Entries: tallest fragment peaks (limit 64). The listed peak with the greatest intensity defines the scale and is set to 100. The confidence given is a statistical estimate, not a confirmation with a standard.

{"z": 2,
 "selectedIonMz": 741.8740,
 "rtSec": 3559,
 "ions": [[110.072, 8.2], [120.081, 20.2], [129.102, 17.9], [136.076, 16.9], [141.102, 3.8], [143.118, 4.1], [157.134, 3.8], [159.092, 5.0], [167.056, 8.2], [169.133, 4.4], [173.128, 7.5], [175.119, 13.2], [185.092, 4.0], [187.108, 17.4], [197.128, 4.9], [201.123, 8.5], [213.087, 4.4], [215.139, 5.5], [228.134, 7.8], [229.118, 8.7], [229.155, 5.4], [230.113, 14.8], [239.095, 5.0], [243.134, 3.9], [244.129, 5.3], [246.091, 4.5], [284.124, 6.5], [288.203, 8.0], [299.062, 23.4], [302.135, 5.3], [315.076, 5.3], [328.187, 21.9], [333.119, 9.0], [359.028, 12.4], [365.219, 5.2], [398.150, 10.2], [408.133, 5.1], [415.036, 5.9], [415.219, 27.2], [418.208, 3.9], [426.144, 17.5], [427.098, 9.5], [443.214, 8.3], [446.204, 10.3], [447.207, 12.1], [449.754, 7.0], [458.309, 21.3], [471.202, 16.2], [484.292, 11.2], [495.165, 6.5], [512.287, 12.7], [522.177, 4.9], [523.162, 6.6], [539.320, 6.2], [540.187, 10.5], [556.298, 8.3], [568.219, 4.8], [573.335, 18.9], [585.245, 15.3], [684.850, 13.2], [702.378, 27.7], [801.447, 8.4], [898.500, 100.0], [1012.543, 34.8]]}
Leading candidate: C[Nethylmaleimide]K[GG]NPVEDGILR
Assignment confidence: 0.99
Runners-up: none
Modifications: N-ethylmaleimide on C1 and a diglycine remnant of ubiquitin on K2
Molecular formula: C62H103N19O21S
Calculated mass: 1481.7297 Da
Error: +2.6 ppm
Share of listed intensity explained: 36%
Bond coverage: 8 of 10
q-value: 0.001
Source protein: Large ribosomal subunit protein eL22 (rpl-22, P52819)
Position in protein: 27-37
Species: Caenorhabditis elegans
Observed mass: 1481.733 Da
Cleavage: one end was not made by the enzyme
Stretches of unproven order: C1-K2, G8-I9
Fragment annotation: 898.500 y8; 1012.543 y9; 702.378 y6; 458.309 y4; 573.335 y5; 471.202 b2; 585.245 b3; 175.119 y1; 801.447 y7; 288.203 y2; 449.754 y8++; 568.219 b3-NH3

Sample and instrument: Biological source: Caenorhabditis elegans. The digest was prepared with trypsin. Mass spectrometer: Q Exactive HF. Fragmentation method: HCD.